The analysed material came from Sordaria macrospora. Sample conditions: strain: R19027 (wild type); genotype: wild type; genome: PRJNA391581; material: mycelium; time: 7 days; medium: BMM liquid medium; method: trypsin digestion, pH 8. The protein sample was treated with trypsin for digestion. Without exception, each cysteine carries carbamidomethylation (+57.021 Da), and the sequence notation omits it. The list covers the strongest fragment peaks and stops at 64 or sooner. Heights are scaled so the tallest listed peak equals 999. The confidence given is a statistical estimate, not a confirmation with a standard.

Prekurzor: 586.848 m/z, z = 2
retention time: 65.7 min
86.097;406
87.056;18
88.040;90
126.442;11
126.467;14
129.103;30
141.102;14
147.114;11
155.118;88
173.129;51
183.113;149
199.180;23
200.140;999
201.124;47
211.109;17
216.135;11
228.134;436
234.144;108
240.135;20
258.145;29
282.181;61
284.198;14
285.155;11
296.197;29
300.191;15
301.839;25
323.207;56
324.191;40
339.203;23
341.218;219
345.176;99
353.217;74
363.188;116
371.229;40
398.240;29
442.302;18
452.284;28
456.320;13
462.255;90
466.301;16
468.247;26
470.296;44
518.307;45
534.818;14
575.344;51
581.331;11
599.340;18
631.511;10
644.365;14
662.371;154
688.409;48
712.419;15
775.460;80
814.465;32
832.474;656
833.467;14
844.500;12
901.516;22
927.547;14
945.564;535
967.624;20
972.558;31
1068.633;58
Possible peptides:
1) NLLGLSLVESK (confidence 99%)
PTMs: none
Monoisotopic mass: 1171.6812 Da
Intensity explained: 85%
Bonds covered: 9 of 10
Source protein: Uncharacterized protein (SMACR_08889, A0A8S9A0H7)
Protein's organism: Sordaria macrospora
Order not fixed by the main ion series: N1-L2
Annotated peaks: 86.10 (imm L/I); 87.06 (a1); 129.10 (y1-H2O); 147.11 (y1); 173.13 (internal LS-CO); 183.11 (internal LS-H2O); 200.14 (a2); 201.12 (internal LS); 211.11 (b2-NH3); 216.14 (y2-H2O); 228.13 (b2); 234.14 (y2); 240.14 (internal GLS-H2O); 258.15 (internal GLS); 282.18 (internal SLV-H2O); 284.20 (internal LLG); 300.19 (internal SLV); 323.21 (b3-H2O); 324.19 (b3-NH3); 341.22 (b3); 345.18 (y3-H2O); 363.19 (y3); 371.23 (internal LGLS); 398.24 (b4); 462.26 (y4); 575.34 (y5); 581.33 (b6-NH3); 644.37 (y6-H2O); 662.37 (y6); 775.46 (y7); 814.47 (y8-H2O); 832.47 (y8); 927.55 (y9-H2O); 945.56 (y9)